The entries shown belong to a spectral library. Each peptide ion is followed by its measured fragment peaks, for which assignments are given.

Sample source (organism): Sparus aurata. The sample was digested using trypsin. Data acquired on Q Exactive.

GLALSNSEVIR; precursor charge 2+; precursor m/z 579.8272
84.044 : 10 "imm. E-H2O"
84.081 : 12
86.096 : 100 "imm. L/I"
87.055 : 4 "imm. N"
88.039 : 5
101.071 : 7
102.055 : 9 "imm. E"
104.053 : 6
110.071 : 12
120.080 : 10
127.086 : 3
129.102 : 12
130.086 : 6
136.075 : 9
143.117 : 61 "a(2)"
147.112 : 8
155.080 : 3
157.133 : 27 "internal LA-CO"
171.112 : 83 "b(2)"
173.127 : 6 "internal LS-CO"
175.118 : 25 "y(1)"
181.060 : 2
183.111 : 3 "internal LS-H2O"
185.127 : 14 "internal LA"
185.164 : 11 "internal VI-CO"
197.127 : 13
199.070 : 5 "internal SE-H2O"
200.138 : 9
201.122 : 8 "internal LS"
202.081 : 3 "internal SN"
212.102 : 2
213.158 : 4 "internal VI"
215.138 : 3
217.080 : 4 "internal SE"
219.148 : 2
223.154 : 8
226.117 : 5
227.065 : 11
228.133 : 2
242.148 : 70 "b(3)"
244.091 : 6
245.075 : 4
251.149 : 4
256.091 : 4
258.143 : 5
270.143 : 2
271.174 : 4 "y(2)-NH3"
272.158 : 3 "internal ALS"
284.086 : 14
284.158 : 3
288.201 : 10 "y(2)"
302.096 : 9
309.117 : 6
310.210 : 3
311.168 : 2
318.109 : 3
327.128 : 13
327.237 : 5 "a(4)"
329.179 : 4
345.137 : 4
355.122 : 15
355.232 : 2 "b(4)"
370.242 : 3 "y(3)-NH3"
373.133 : 9
387.222 : 2
387.268 : 13 "y(3)"
393.706 : 3 "y(7)-H2O++"
440.211 : 3
462.218 : 3
468.206 : 3
469.309 : 3
485.766 : 3 "y(9)-H2O++"
486.336 : 6
516.311 : 7 "y(4)"
575.301 : 2
587.383 : 13
602.329 : 3
603.342 : 13 "y(5)"
638.393 : 3
650.857 : 3
674.415 : 68
699.381 : 7
700.357 : 3 "y(6)-NH3"
717.384 : 27 "y(6)"
743.412 : 2
785.398 : 2
786.406 : 4 "y(7)-H2O"
787.389 : 7 "y(7)-NH3"
787.497 : 24
803.406 : 3
804.415 : 98 "y(7)"
858.535 : 3
906.461 : 5
914.442 : 3
915.554 : 11
917.498 : 31 "y(8)"
931.468 : 2
945.459 : 3
971.513 : 2 "y(9)-NH3"
988.535 : 25 "y(9)"
Match confidence: almost certain

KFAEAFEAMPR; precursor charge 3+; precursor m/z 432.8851
92.613 : 3
98.984 : 11
101.071 : 3
102.055 : 24 "imm. E"
103.054 : 2
104.053 : 11 "imm. M"
110.071 : 9
112.087 : 4 "imm. R-NH3"
115.086 : 3
116.070 : 2
120.080 : 100 "imm. F"
127.050 : 3
127.086 : 4
129.065 : 2
129.102 : 21
130.049 : 2
130.064 : 2
130.086 : 9
133.042 : 6
136.075 : 7
136.589 : 2 "y(2)++"
140.081 : 2
143.117 : 2
147.112 : 18
149.023 : 2
155.081 : 3
155.117 : 9
157.133 : 6
158.092 : 3 "y(1)-NH3"
159.091 : 5
161.037 : 2
173.091 : 2 "internal AE-CO"
173.128 : 2
175.089 : 3
175.118 : 19 "y(1)"
183.112 : 3
183.148 : 2
185.127 : 4
185.164 : 5
191.117 : 2 "internal FA-CO"
197.127 : 4
199.179 : 2
200.138 : 2
201.086 : 4 "internal AE"
201.122 : 5
208.952 : 2
210.949 : 4
212.138 : 2
215.138 : 5
219.111 : 3 "internal FA"
228.115 : 2
228.133 : 3
229.099 : 4 "internal MP"
231.148 : 3
233.164 : 2
246.126 : 30
249.122 : 3 "internal FE-CO"
255.144 : 16 "y(2)-NH3"
260.195 : 3
272.122 : 3 "internal AEA"
272.170 : 25 "y(2)"
274.120 : 5
277.116 : 2 "internal FE"
294.154 : 2
294.179 : 3
331.232 : 2
340.736 : 6
343.172 : 3
344.170 : 3
347.206 : 2 "b(3)"
348.154 : 4 "internal FAE"
361.196 : 3
373.187 : 2
403.210 : 9 "y(3)"
419.191 : 4 "internal FAEA"
424.213 : 2
428.258 : 2
442.249 : 2
456.253 : 3
458.237 : 2 "b(4)-H2O"
474.247 : 36 "y(4)"
476.246 : 5 "b(4)"
492.236 : 12
510.265 : 2
519.290 : 4 "a(5)"
529.276 : 4 "b(5)-H2O"
547.285 : 16 "b(5)"
558.356 : 2
583.414 : 2
585.277 : 9 "y(5)-H2O"
591.303 : 24
600.306 : 3
603.288 : 20 "y(5)"
610.328 : 2
623.275 : 4
666.358 : 2 "a(6)"
680.467 : 4
694.351 : 6 "b(6)"
704.388 : 5
823.392 : 2 "b(7)"
Match confidence: almost certain

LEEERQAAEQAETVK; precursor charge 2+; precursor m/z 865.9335
124.606 : 13
126.054 : 21
129.102 : 66 "y(1)-H2O"
130.085 : 41 "y(1)-NH3"
138.054 : 20
144.332 : 25
147.112 : 100 "y(1)"
147.507 : 13
167.081 : 14
175.118 : 16
196.457 : 26
200.102 : 23 "internal QA"
201.122 : 15 "internal TV"
204.086 : 18
230.112 : 14
243.133 : 20 "b(2)"
244.164 : 29
246.180 : 56 "y(2)"
253.385 : 14
282.892 : 33
304.160 : 15
347.227 : 60 "y(3)"
432.256 : 21
442.033 : 29
476.270 : 22 "y(4)"
547.304 : 21 "y(5)"
592.778 : 54 "b(10)++"
615.825 : 24 "y(11)++"
628.297 : 25 "b(11)++"
680.344 : 25 "y(12)++"
734.336 : 32 "b(13)-H2O++"
744.866 : 24 "y(13)++"
785.808 : 26
801.423 : 44
801.878 : 33
802.416 : 37
816.377 : 17
848.412 : 18
856.409 : 22 "b(7)"
856.928 : 37 "precursor-H2O++"
857.417 : 63 "precursor-NH3++"
927.448 : 32 "b(8)"
1056.490 : 55 "b(9)"
1184.549 : 45 "b(10)"
1250.607 : 59
1255.581 : 46 "b(11)"
1299.610 : 26
1356.636 : 19 "a(12)"
1384.629 : 51 "b(12)"
1454.931 : 15
1485.678 : 25 "b(13)"
1503.596 : 15
1584.745 : 31 "b(14)"
1768.164 : 35
Match confidence: almost certain

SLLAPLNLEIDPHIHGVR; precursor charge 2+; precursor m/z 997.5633
138.054 : 4
141.102 : 5 "internal AP-CO"
143.117 : 4
147.112 : 10
155.081 : 5
157.133 : 3 "internal LA-CO"
159.091 : 9
169.096 : 5 "internal AP"
169.133 : 6
171.112 : 5
171.148 : 4
173.128 : 19 "a(2)"
175.118 : 20 "y(1)"
181.096 : 3
183.112 : 4 "b(2)-H2O"
183.148 : 11 "internal PL-CO"
185.091 : 5 "internal DP-CO"
185.127 : 4 "internal LA"
185.164 : 7
186.086 : 4
187.070 : 4
187.143 : 5
197.127 : 6
199.107 : 4
199.143 : 4
199.180 : 6 "internal LL-CO"
200.138 : 7 "internal LN-CO"
201.122 : 32 "b(2)"
211.143 : 9 "internal PL"
212.102 : 4
213.086 : 6 "internal DP"
213.159 : 5
215.138 : 8
216.097 : 4
217.081 : 4
225.122 : 4
226.081 : 4
226.118 : 7
227.101 : 5
227.174 : 5 "internal LL"
228.133 : 9 "internal LN"
229.117 : 4 "internal ID"
240.133 : 3
242.149 : 8
243.107 : 16
244.092 : 6
245.075 : 5
254.148 : 3
258.144 : 5
269.184 : 5
296.196 : 3 "b(3)-H2O"
301.113 : 4
311.170 : 4
314.206 : 32 "b(3)"
325.186 : 15 "internal PLN"
326.169 : 5 "internal IDP"
328.185 : 3
331.208 : 7 "y(3)"
339.165 : 4 "internal NLE-H2O"
356.191 : 10
357.175 : 6 "internal NLE"
374.170 : 3
385.242 : 6 "b(4)"
438.268 : 5 "internal PLNL"
439.228 : 7
457.242 : 3
468.266 : 14 "y(4)"
567.313 : 6 "internal PLNLE"
576.308 : 6
700.372 : 4 "y(12)++"
704.365 : 7
795.420 : 10
805.440 : 17 "y(14)++"
805.941 : 19 "y(14)++ iso1"
815.459 : 100 "y(7)"
817.453 : 13
840.959 : 8 "y(15)++"
930.479 : 10 "y(8)"
1032.502 : 4
1043.571 : 11 "y(9)"
1132.626 : 3
1133.546 : 3
1172.613 : 13 "y(10)"
1180.591 : 3
1198.609 : 5
1236.605 : 6
1237.606 : 9
1285.696 : 7 "y(11)"
1335.659 : 5
1344.708 : 19
1376.688 : 3
1391.687 : 3
1399.741 : 7 "y(12)"
1408.680 : 4
1423.691 : 5
1434.713 : 4
1471.720 : 4
1609.874 : 24 "y(14)"
1681.911 : 3
1724.859 : 3
Match confidence: almost certain

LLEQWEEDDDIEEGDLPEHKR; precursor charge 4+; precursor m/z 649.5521
183.112 : 2
183.148 : 8
187.143 : 3
197.128 : 5
199.180 : 9 "a(2)"
200.139 : 2
201.122 : 7
203.120 : 4
211.143 : 4
215.138 : 9
219.148 : 4
227.174 : 8 "b(2)"
233.164 : 3
234.123 : 2
240.096 : 3
241.081 : 6
243.133 : 6
244.127 : 3
244.164 : 14
251.149 : 15
258.107 : 3
258.144 : 3
259.092 : 3
272.123 : 52
333.686 : 6 "y(5)++"
339.201 : 4
346.086 : 3
356.216 : 3 "b(3)"
357.211 : 5
364.232 : 12
369.175 : 2
385.206 : 4
390.228 : 4 "y(6)++"
413.128 : 3
440.272 : 3 "y(3)"
455.741 : 4
456.242 : 11
457.774 : 3
476.252 : 5 "y(8)++"
477.316 : 3
484.278 : 3 "b(4)"
488.284 : 5
493.253 : 6
513.285 : 2
531.768 : 4 "y(9)-H2O++"
532.777 : 3
533.285 : 5
540.773 : 6 "y(9)++"
541.783 : 39
572.280 : 3
573.285 : 3
595.279 : 5
596.287 : 8 "y(10)-H2O++"
605.294 : 11 "y(10)++"
606.358 : 8
638.297 : 2
642.356 : 3 "a(5)"
661.836 : 3 "y(11)++"
666.365 : 20 "y(5)"
670.351 : 4 "b(5)"
700.337 : 6
701.341 : 7
705.429 : 5
719.350 : 4 "y(12)++"
750.416 : 3
762.448 : 5
776.862 : 3 "y(13)++"
779.448 : 6 "y(6)"
787.406 : 4
799.394 : 2 "b(6)"
813.423 : 3
814.422 : 3
820.457 : 4
834.372 : 3 "y(14)++"
839.401 : 4
845.486 : 6
862.474 : 3
863.496 : 8
888.461 : 5
894.463 : 4
898.441 : 3
898.897 : 3 "y(15)++"
910.474 : 36
911.477 : 100
928.508 : 7
951.496 : 5 "y(8)"
967.497 : 3
985.505 : 22
997.521 : 2
1015.538 : 3
1024.562 : 6
1051.574 : 2
1067.564 : 3
1068.563 : 3
1070.515 : 3
1080.539 : 4 "y(9)"
1081.558 : 2
1082.556 : 7
1209.582 : 3 "y(10)"
1273.514 : 4 "b(10)"
Match confidence: almost certain

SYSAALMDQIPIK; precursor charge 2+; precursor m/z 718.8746
101.071 : 43 "imm. Q"
102.055 : 28
104.053 : 21 "imm. M"
110.071 : 46
119.082 : 8
120.081 : 91
129.102 : 73 "y(1)-H2O"
130.050 : 11
130.086 : 30 "y(1)-NH3"
136.075 : 100 "imm. Y"
143.081 : 10
143.117 : 13
145.097 : 9
147.112 : 56 "y(1)"
157.097 : 9
157.133 : 9
158.044 : 13
159.076 : 12
159.091 : 20
159.113 : 12
169.097 : 9
169.133 : 20
171.112 : 11
171.149 : 11
173.092 : 11
173.128 : 30
175.118 : 39
183.112 : 15
183.149 : 18
185.092 : 9
185.128 : 15
185.164 : 42
187.107 : 16
187.144 : 15
197.128 : 15
199.180 : 13
200.139 : 13
201.123 : 56
211.107 : 9
211.143 : 20
212.102 : 11 "internal SAA-H2O"
213.086 : 9
213.159 : 26
215.138 : 20
219.149 : 9
223.107 : 51 "a(2)"
226.154 : 8
227.102 : 11
227.175 : 10
228.134 : 36
229.093 : 10
229.118 : 29
230.076 : 18
230.113 : 27 "internal SAA"
231.060 : 12
242.149 : 10
244.092 : 19
244.128 : 18
244.165 : 36
245.077 : 15
251.102 : 20 "b(2)"
256.165 : 19 "internal AAL"
258.108 : 9
258.144 : 10
260.196 : 13 "y(2)"
265.118 : 9
273.071 : 16
297.155 : 12
312.154 : 11
320.123 : 15 "b(3)-H2O"
325.150 : 18
325.187 : 9
330.165 : 8
341.217 : 11
342.177 : 13
343.161 : 13
357.249 : 55 "y(3)"
375.132 : 9 "internal MDQ"
388.097 : 16
391.160 : 10 "b(4)-H2O"
462.198 : 8 "b(5)-H2O"
501.181 : 11
643.337 : 8
650.261 : 9
700.300 : 10
707.336 : 14
820.423 : 14
844.460 : 18 "y(7)"
884.415 : 9
900.452 : 10
919.489 : 17
957.542 : 15 "y(8)"
970.961 : 14
978.504 : 19
983.482 : 29
988.535 : 8
1028.578 : 11 "y(9)"
1093.559 : 10
1114.548 : 20
1146.604 : 9
Match confidence: almost certain